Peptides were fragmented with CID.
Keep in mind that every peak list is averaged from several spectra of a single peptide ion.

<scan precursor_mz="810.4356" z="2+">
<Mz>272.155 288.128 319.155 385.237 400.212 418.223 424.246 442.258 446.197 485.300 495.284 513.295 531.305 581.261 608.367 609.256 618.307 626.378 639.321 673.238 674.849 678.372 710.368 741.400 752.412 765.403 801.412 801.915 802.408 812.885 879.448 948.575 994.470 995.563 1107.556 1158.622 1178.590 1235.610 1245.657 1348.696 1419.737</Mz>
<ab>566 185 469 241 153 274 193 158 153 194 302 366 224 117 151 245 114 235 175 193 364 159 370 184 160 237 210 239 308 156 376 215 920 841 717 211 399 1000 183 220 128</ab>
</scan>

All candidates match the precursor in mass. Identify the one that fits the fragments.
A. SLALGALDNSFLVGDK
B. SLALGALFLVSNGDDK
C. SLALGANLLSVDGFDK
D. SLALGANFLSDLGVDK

Best fit: A

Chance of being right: 99%
Matched peaks:
y12	1235.610
y9	994.470
y10	1107.556
b3	272.155
y3	319.155
y11	1178.590
y8	879.448
y14^2	710.368
b6	513.295
y13^2	674.849
p-17^2+i	802.408
b6-18	495.284
y4	418.223
b4	385.237
p-17^2	801.915
y7	765.403
b7	626.378
y5	531.305
y13	1348.696
p-18^2	801.412
a6	485.300
b5-18	424.246
b8	741.400
y6	678.372
b5	442.258
y4-18	400.212
b7-18	608.367
y14	1419.737
y12^2	618.307